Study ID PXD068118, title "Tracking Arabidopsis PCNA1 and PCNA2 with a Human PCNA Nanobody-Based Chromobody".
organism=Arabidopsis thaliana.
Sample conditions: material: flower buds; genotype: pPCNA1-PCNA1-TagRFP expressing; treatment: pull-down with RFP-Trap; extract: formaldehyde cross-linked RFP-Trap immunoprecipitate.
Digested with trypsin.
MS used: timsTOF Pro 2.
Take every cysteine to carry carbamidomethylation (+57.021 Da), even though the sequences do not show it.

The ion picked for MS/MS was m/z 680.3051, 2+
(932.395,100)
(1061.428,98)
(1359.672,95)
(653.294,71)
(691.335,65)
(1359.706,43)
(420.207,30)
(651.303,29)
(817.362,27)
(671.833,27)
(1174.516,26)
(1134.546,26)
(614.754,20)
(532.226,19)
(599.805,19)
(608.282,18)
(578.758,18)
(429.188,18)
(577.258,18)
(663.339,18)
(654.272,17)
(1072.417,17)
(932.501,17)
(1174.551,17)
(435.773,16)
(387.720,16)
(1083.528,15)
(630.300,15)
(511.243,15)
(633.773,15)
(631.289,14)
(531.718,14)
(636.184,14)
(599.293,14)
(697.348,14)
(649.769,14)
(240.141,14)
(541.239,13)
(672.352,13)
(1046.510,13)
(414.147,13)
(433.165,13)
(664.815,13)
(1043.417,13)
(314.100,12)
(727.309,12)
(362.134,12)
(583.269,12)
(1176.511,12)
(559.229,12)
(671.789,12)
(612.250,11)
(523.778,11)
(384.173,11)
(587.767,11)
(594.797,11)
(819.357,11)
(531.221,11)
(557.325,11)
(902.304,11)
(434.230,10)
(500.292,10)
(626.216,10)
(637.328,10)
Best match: NALEN[Deamidated]YAYNMR
Confidence in the match: 0.99
Precursor error: +2.3 ppm; Backbone bonds with an ion: 6 of 10; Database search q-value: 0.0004; Residues the ladder does not order: N1-A2, Y6-A7, N9-R11
Peak annotations: 420.207 [y3]; 583.269 [y4]; 817.362 [y6]; 932.395 [y7]; 1061.428 [y8]; 531.221 [y8^2+]; 1174.516 [y9]; 587.767 [y9^2+]; 1043.417 [y8-H2O]; 578.758 [y9-H2O^2+]; 671.789 [precursor-NH3^2+]; 531.718 [y8^2+ isotope]